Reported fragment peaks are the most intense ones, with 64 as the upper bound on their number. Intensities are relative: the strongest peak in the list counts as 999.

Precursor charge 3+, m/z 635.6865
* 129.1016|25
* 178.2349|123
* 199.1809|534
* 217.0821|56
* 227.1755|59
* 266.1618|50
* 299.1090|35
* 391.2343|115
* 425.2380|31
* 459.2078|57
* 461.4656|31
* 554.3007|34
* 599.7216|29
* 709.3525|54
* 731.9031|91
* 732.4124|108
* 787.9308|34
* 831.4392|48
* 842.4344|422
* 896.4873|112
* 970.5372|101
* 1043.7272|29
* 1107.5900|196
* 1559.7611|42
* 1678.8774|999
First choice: LISEIEIHKPLQDNQK
Assignment confidence: 0.90
Elemental formula: C84H141N23O27 | Calculated mass: 1904.0367 Da | Precursor error: +0.5 ppm | Intensity explained: 82% | Backbone bonds with an ion: 6 of 15 | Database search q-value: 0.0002 | Taxon: Trichoplusia ni
Peak identities: y1-H2O (129.1016), a2 (199.1809), int SE (217.0821), b2 (227.1755), int HK (266.1618), b4-H2O (425.2380), int SEIE (459.2078), y9++ (554.3007), y12++ (731.9031), y14-NH3++ (831.4392), y7 (842.4344), y15++ (896.4873), y8 (970.5372), y9 (1107.5900), y14 (1678.8774)

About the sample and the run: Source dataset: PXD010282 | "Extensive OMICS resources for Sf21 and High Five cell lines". Species listed for the study: Spodoptera frugiperda and Trichoplusia ni. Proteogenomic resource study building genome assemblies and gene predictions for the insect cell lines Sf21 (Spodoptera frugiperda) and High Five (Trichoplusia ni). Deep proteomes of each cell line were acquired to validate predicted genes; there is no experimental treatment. Experimental condition: strain: High Five; material: cells; extract: tryptic peptides, high pH reversed-phase prefractionated; method: MaxQuant Andromeda peak list, HCD FTMS. The peptides come from proteins digested with trypsin. Where isotope peaks gave a fragment's charge, it was converted to its singly charged m/z.